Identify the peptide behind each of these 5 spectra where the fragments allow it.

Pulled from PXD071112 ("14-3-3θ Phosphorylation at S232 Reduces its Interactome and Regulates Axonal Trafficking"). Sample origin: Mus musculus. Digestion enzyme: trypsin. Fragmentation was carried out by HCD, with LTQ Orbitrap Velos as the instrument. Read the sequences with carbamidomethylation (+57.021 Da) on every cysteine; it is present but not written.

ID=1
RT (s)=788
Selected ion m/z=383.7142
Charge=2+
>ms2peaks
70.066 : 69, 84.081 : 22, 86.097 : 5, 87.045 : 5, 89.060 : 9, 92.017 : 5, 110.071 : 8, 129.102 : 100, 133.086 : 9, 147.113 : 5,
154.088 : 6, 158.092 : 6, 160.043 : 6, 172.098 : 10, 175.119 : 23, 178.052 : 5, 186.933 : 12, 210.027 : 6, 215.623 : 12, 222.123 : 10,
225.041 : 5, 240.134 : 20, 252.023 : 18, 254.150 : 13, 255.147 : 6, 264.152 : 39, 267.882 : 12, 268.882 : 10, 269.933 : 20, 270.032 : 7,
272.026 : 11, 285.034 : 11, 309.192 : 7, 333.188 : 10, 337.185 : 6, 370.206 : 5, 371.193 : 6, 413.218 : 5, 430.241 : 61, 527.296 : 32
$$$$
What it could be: {"[Gln->pyro-Glu]-QKPPTGR": "highly likely"}
Assignments:
70.066: immonium P
84.081: immonium K-NH3
158.092: y1-NH3
175.119: y1
215.623: y4^2
222.123: b2-H2O
240.134: b2
255.147: y5-H2O^2
264.152: y5^2
309.192: a3
333.188: y3
337.185: b3
413.218: y4-NH3
430.241: y4
527.296: y5

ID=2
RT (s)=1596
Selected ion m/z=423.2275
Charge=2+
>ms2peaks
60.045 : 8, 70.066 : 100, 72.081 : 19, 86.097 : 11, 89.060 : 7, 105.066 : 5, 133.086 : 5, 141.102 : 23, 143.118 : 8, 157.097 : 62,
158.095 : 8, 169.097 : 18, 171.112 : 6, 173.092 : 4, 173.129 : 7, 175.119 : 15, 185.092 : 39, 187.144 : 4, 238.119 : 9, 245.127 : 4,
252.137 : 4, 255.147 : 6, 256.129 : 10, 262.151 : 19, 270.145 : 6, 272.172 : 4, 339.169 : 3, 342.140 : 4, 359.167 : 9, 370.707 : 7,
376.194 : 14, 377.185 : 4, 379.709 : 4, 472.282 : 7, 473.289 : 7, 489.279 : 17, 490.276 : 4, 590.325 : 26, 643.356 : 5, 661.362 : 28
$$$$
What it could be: {"QVENISR": "more likely than not", "QVEINSR": "less likely"}
The peaks leave doubt about the order of one residue pair.
Assignments, assuming the first:
60.045: immonium S
72.081: immonium V
86.097: immonium L/I
158.095: y1-NH3
175.119: y1
245.127: y2-NH3
262.151: y2
339.169: b3-H2O
489.279: y4

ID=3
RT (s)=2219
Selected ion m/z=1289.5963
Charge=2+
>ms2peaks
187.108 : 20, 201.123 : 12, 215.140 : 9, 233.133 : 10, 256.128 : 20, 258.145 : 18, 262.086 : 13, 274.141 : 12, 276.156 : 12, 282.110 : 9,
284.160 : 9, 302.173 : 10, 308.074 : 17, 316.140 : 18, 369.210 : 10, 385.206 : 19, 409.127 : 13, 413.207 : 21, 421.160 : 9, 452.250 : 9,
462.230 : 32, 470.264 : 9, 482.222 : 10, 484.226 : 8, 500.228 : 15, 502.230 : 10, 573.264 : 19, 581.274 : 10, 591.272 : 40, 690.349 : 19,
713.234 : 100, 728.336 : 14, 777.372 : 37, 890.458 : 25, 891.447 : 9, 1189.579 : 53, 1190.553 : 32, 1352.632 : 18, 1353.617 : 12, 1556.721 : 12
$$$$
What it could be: {"SVSLTCM[Oxidation]INGFYPSDISVEWEK": "almost certain"}
Assignments:
187.108: b2
201.123: internal SL
215.140: internal LT
256.128: b3-H2O
258.145: y2-H2O
262.086: internal TC
274.141: b3
276.156: y2
308.074: internal CM[Oxidation]
369.210: b4-H2O
462.230: y3
470.264: b5-H2O
502.230: internal SVEW
573.264: y4-H2O
591.272: y4
690.349: y5
777.372: y6
890.458: y7
1189.579: y10
1352.632: y11
1556.721: y13

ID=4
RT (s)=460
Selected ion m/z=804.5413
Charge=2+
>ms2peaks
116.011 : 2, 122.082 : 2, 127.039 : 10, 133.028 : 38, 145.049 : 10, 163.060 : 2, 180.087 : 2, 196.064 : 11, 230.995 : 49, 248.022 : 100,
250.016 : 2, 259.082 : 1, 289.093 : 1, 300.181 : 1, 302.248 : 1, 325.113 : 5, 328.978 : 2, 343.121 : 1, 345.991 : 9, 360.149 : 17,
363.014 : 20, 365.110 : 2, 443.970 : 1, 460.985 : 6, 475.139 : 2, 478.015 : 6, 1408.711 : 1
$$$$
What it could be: unidentified

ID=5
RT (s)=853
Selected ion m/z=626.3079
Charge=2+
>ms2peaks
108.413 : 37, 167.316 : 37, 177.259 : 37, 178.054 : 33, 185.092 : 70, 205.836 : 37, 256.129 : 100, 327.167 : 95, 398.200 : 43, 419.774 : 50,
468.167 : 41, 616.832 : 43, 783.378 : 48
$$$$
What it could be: {"[Acetyl]-AAAAAAPGGGGGEPR": "highly likely"}
Assignments:
185.092: b2
256.129: b3
327.167: b4
398.200: b5
783.378: y9